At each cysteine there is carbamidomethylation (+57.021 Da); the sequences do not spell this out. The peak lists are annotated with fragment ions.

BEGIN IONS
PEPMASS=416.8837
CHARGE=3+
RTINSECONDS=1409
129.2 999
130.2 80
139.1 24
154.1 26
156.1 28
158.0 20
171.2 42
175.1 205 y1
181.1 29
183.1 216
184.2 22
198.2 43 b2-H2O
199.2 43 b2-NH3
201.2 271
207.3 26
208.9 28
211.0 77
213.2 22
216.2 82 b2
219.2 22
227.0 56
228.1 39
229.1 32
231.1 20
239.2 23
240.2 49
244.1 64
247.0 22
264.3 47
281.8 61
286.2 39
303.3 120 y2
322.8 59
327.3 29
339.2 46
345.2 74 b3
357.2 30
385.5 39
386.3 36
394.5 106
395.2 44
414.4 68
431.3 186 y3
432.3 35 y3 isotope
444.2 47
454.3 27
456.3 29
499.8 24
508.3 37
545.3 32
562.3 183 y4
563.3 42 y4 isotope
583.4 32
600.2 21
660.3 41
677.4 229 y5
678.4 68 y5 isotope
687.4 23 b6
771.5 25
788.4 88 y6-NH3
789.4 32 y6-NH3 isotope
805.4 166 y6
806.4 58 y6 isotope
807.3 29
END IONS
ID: SKEVQDMQKR [99%]
Mass error: +0.0 ppm
Intensity explained: 34%
Bonds covered: 8 of 9
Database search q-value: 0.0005

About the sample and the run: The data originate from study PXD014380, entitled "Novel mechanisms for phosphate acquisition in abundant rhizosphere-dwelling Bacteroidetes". In terms of species, the sample is from Flavobacterium sp. 316. Protease: trypsin. Acquisition was done on Orbitrap Fusion ETD. Fragment tolerance: 0.5 m/z.